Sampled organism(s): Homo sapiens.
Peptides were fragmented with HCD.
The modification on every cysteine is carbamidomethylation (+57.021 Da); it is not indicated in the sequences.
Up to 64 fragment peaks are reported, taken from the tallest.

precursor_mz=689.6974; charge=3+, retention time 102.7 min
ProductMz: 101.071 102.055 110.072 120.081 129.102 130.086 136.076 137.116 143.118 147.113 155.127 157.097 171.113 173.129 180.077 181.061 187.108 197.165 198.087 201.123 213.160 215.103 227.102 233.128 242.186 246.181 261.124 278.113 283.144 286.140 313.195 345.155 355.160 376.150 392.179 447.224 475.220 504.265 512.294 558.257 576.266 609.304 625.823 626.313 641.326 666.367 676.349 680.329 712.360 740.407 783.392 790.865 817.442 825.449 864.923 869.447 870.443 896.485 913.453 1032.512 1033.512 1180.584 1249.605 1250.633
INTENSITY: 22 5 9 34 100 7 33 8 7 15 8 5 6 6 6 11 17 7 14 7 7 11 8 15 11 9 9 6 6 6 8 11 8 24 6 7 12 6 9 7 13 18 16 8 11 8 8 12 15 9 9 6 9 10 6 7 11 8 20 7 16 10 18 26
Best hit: KLPYDVTPEQALAHEEVK
Confidence: very high, 99%
Modifications: none; Elemental formula: C93H147N23O30; Theoretical neutral mass: 2066.0684 Da; Explained intensity: 54%; Measured neutral mass: 2066.070 Da
Peak annotations:
101.071	Q immonium
102.055	E immonium
110.072	H immonium
129.102	y1-H2O
130.086	y1-NH3
136.076	Y immonium
147.113	y1
242.186	b2
246.181	y2
355.160	int PEQ
376.150	int PYD
475.220	int PYDV
504.265	y4
576.266	int PYDVT
609.304	y16(3+)
625.823	y11(2+)
641.326	y5
676.349	y12(2+)
712.360	y6
783.392	y14(2+)
817.442	b7
825.449	y7
864.923	y15(2+)
896.485	y8
913.453	y16(2+)
1250.633	y11